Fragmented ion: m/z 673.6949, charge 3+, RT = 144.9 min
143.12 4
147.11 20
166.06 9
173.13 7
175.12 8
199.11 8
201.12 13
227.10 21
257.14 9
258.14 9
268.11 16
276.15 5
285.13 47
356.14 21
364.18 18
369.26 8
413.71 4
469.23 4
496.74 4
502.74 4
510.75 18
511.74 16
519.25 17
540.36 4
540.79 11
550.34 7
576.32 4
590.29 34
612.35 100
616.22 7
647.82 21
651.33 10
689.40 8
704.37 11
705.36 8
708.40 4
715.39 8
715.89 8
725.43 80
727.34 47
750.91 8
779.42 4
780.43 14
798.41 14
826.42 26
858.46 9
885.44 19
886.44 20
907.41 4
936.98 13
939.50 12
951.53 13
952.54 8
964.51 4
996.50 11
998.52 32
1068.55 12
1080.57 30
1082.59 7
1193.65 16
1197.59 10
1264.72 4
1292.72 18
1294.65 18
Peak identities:
147.11  y1
276.15  y2
519.25  y4
590.29  y5
727.34  y6
364.18  y6(2+)
826.42  y7
413.71  y7(2+)
939.50  y8
1068.55  y9
1197.59  y10
1294.65  y11
647.82  y11(2+)
704.37  y12(2+)
369.26  b3
612.35  b5
725.43  b6
951.53  b8
1080.57  b9
540.79  b9(2+)
1193.65  b10
1292.72  b11
715.39  b12(2+)
750.91  b13(2+)
779.42  b14(2+)
936.98  b16(2+)
258.14  y2-H2O
708.40  b6-NH3
1264.72  a11
199.11  internal PE-CO
227.10  internal PE
356.14  internal PEE
469.23  internal LPEE
705.36  internal PEELVH
715.89  b12(2+) 13C
Call: RLVQDLPEELVHAGWEK
Probability correct: 99%
Next best: none in contention
Mods: none
Error: +2.2 ppm
Matched intensity: 66%
Protein match: mRNA (2'-O-methyladenosine-N(6)-)-methyltransferase (PCIF1, Q9H4Z3)
Protein positions: 35-51
Protein's organism: Homo sapiens
Order not fixed by the main ion series: R1-V3, Q4-D5

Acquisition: In terms of species, the sample is from Homo sapiens. Fragmentation = HCD.